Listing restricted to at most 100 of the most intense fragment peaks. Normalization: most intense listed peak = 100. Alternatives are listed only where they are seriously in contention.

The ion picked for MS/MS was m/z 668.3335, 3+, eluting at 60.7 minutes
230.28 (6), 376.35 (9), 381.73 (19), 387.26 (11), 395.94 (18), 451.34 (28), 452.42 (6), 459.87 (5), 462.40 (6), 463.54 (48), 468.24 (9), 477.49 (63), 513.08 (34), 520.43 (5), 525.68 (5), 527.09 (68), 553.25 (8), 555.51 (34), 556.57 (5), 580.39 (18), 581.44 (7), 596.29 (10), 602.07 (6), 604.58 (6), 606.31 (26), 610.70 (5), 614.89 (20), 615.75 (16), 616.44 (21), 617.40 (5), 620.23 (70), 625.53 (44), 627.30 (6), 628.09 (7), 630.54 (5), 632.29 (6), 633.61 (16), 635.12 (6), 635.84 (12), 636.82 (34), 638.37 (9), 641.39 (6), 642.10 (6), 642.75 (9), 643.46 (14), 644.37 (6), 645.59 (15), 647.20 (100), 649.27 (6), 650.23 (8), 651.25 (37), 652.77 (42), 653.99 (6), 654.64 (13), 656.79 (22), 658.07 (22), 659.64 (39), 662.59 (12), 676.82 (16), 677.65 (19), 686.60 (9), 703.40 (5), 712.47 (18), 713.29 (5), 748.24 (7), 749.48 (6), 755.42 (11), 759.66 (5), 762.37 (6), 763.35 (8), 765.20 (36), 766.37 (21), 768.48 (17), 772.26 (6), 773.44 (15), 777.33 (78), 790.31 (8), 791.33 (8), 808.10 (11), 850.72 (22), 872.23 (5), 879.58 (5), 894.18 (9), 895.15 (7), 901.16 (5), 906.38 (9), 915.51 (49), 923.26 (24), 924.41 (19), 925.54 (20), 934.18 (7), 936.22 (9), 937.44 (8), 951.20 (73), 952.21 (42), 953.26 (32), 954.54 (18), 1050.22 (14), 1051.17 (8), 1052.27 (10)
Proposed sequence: (tmt)-RMVSSYVGENAEFER [0.99]
Formula: C83[13C]4H136N23[15N]O28S | Matched intensity: 39% | Bond coverage: 10 of 14 | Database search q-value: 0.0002 | Protein's organism: Homo sapiens | Precursor neutral mass: 2001.979 Da | Order taken from the database: R1-V3, E14-R15
Peak annotations:
395.94: b5^2
477.49: b6^2
525.68: y9^2
527.09: b7^2
555.51: b8^2
616.44: b3
617.40: b3 iso1
620.23: b9^2
651.25: y5
662.59: precursor-H2O^3
676.82: b10^2
712.47: b11^2
748.24: y6-NH3
765.20: y6
766.37: y6 iso1
772.26: b5-H2O
777.33: b12^2
790.31: b5
850.72: b13^2
894.18: y7
895.15: y7 iso1
951.20: y8
952.21: y8 iso1
1050.22: y9
1051.17: y9 iso1
1052.27: b7

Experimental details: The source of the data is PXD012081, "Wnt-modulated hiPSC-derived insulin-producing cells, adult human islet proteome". Sample source (organism): Homo sapiens. Sample conditions: run type: fraction series; material: hiPSC-derived pancreatic endocrine cells and adult pancreatic islets (mixed in TMT pool); extract: basic pH reversed-phase peptide fraction. Cleavage enzyme: trypsin. Tandem mass spectra were obtained on Orbitrap Fusion by means of CID fragmentation. Fragment m/z values are accurate only to about 0.5.